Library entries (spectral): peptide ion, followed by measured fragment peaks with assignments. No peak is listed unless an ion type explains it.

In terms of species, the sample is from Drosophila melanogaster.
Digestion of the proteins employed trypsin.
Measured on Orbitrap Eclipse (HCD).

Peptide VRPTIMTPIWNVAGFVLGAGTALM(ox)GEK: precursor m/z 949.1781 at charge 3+
```text
    159.09 [46] = imm. W
    183.15 [31] = internal PI-CO
    211.14 [25] = internal PI
    228.13 [14] = internal VAG
    239.15 [18] = b2-NH3
    256.18 [15] = b2
    301.13 [27] = internal WN
    312.19 [12] = internal PTI
    333.18 [17] = y3
    400.20 [15] = internal WNV
    416.21 [18] = y4-CH4SO
    480.21 [19] = y4
    511.26 [27] = internal PIWN
    529.30 [15] = y5-CH4SO
    593.29 [25] = y5
    598.33 [14] = b10++
    655.36 [69] = b11++
    664.34 [19] = y6
    698.40 [18] = b6
    704.89 [47] = b12++
    758.40 [48] = y8-CH4SO
    768.92 [28] = b14++
    799.45 [64] = b7
    822.40 [67] = y8
    829.44 [17] = y9-CH4SO
    886.46 [99] = y10-CH4SO
    893.44 [31] = y9
    932.44 [22] = y10-H2O
    977.04 [15] = b18++
    999.54 [57] = y11-CH4SO
    1009.58 [100] = b9
    1063.54 [98] = y11
    1098.61 [24] = y12-CH4SO
    1162.60 [25] = y12
    1163.61 [27] = y12 M+1
    1195.66 [27] = b10
    1302.70 [32] = y14-CH4SO
    1309.71 [43] = b11
    1366.70 [31] = y14
    1479.82 [18] = b13
    1536.84 [25] = b14
```
Match confidence: 99%

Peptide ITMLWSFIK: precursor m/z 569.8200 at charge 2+
```text
    120.08 [64] = imm. F
    129.10 [81] = y1-H2O
    130.09 [17] = y1-NH3
    147.11 [20] = y1
    159.09 [20] = imm. W
    187.14 [81] = a2
    197.13 [42] = b2-H2O
    205.10 [13] = internal TM-CO
    215.14 [57] = b2
    217.14 [28] = internal ML-CO
    233.10 [17] = internal TM
    245.13 [11] = internal ML
    260.20 [21] = y2
    328.17 [25] = b3-H2O
    346.18 [11] = b3
    403.18 [16] = internal WSF-H2O
    407.27 [21] = y3
    421.19 [15] = internal WSF
    494.30 [37] = y4
    534.27 [11] = internal LWSF
    680.38 [89] = y5
    793.46 [79] = y6
    924.50 [100] = y7
    1025.55 [93] = y8
```
Match confidence: 99%